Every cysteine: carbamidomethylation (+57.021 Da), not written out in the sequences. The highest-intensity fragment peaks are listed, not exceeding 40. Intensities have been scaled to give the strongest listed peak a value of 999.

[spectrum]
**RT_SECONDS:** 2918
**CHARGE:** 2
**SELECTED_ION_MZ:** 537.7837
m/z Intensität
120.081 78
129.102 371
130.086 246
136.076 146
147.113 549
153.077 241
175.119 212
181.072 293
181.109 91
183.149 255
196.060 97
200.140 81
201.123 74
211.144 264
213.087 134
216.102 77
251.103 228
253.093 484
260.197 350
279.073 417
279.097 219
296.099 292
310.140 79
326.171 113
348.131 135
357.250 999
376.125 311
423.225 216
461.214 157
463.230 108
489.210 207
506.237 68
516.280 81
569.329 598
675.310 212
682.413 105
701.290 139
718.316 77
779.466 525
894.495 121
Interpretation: [+43.0058]-HDPLPDPLK
Confidence: 99%
Modified residues: carbamylation on the N-terminus
Formula: C48H75N13O15
Calculated mass: 1073.5506 Da
Precursor error: +2.1 ppm
Matched intensity: 62%
Backbone bonds with an ion: 7 of 8
Protein match: Microtubule-associated protein 1S (MAP1S, Q66K74)
Location: 821-829
Taxon: Homo sapiens
Observed mass: 1073.553 Da
Order not fixed by the main ion series: P5-D6
Fragment assignments: 357.250 y3, 569.329 y5, 147.113 y1, 779.466 y7, 129.102 y1-H2O, 260.197 y2, 181.072 b1, 296.099 b2, 211.144 internal-PL, 183.149 internal-PL-CO, 130.086 y1-NH3, 153.077 a1, 423.225 internal-DPLP, 213.087 internal-DP, 894.495 y8, 326.171 internal-DPL, 682.413 y6, 310.140 internal-PDP, 718.316 b6, 506.237 b4

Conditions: In terms of species, the sample is from Homo sapiens. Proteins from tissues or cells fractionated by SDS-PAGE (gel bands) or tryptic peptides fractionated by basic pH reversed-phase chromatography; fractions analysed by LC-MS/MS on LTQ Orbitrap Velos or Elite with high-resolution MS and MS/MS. Sample conditions: clinical group: histologically normal; time: adult; material: CD4+ T cells; extract: basic reversed-phase peptide fractionation; method: basic reversed-phase fractionation, LTQ Orbitrap Elite; fraction: 16. Peptides were produced with trypsin as the protease. Peptides were fragmented with HCD.